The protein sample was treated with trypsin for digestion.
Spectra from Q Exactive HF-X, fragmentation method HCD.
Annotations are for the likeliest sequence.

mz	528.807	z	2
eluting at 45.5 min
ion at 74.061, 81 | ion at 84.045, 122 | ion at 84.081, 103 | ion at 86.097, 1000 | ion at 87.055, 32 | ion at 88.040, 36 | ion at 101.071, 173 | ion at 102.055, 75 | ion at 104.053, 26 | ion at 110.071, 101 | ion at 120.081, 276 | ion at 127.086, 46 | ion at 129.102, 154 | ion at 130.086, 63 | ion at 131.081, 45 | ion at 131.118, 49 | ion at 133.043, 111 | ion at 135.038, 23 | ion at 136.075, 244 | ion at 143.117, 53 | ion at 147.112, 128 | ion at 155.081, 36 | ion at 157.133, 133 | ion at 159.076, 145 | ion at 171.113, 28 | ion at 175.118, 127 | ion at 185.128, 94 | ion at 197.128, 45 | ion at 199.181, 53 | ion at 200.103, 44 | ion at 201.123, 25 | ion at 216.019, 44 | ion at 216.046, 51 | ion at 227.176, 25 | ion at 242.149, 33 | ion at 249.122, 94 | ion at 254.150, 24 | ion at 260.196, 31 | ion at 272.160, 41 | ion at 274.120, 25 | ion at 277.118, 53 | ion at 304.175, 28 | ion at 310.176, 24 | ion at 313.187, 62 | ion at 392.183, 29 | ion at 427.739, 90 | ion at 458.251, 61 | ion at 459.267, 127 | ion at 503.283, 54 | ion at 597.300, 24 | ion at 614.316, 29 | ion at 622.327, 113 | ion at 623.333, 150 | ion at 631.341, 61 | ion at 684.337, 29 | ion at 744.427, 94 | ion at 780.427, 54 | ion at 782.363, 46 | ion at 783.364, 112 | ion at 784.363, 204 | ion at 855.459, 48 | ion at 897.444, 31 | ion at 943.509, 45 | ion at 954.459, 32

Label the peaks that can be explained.
y1 147.112
y2 260.196
y4 503.283
y5 631.341
y6 744.427
y8 943.509
b2 185.128
b3 313.187
y1-H2O 129.102
y1-NH3 130.086
y5-NH3 614.316
y7-NH3 855.459
y7-H2O 2+ 427.739
a2 157.133
Imm-Q-NH3 84.045
Imm-K-NH3 84.081
Imm-L/I 86.097
Imm-D 88.040
Imm-Q 101.071

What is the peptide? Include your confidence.
LAQLQDQLK
Certainty: 99%
Not ruled out: none in contention